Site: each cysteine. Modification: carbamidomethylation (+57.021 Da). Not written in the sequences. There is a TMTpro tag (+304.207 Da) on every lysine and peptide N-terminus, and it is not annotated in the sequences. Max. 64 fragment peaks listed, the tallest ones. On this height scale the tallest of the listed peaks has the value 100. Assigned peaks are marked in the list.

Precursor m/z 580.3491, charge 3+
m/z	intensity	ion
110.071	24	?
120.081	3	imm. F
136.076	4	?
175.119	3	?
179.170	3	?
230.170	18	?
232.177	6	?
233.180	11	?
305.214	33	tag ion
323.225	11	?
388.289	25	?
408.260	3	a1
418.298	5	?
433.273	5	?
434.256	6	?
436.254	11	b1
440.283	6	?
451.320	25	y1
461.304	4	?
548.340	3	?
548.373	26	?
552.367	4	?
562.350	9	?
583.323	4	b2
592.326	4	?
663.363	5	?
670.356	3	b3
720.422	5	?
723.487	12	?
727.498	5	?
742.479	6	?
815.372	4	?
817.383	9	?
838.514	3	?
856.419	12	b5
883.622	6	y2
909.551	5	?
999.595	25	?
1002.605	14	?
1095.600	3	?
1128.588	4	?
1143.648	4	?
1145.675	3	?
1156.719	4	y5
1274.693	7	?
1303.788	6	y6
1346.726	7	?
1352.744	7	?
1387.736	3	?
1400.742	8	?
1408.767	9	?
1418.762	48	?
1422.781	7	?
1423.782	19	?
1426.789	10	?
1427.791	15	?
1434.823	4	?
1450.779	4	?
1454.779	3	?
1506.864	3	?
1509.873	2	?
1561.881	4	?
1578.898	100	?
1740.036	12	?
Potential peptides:
- MFSADKK (fairly high)
Mods: only the fixed ones
Chemical formula: C60[13C]21H134N12[15N]6O20S
Calculated monoisotopic mass: 1738.0269 Da
Explained intensity: 16%
Bond coverage: 5 of 6
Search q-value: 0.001
Protein's organism: Rattus norvegicus
Precursor neutral mass: 1738.025 Da
Order not shown by the fragments: A4-D5

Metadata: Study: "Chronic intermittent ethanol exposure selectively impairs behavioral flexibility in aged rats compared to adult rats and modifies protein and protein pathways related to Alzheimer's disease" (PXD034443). The origin of the sample is Rattus norvegicus. Proteins were cut into peptides with trypsin. Spectra were acquired on Q Exactive HF.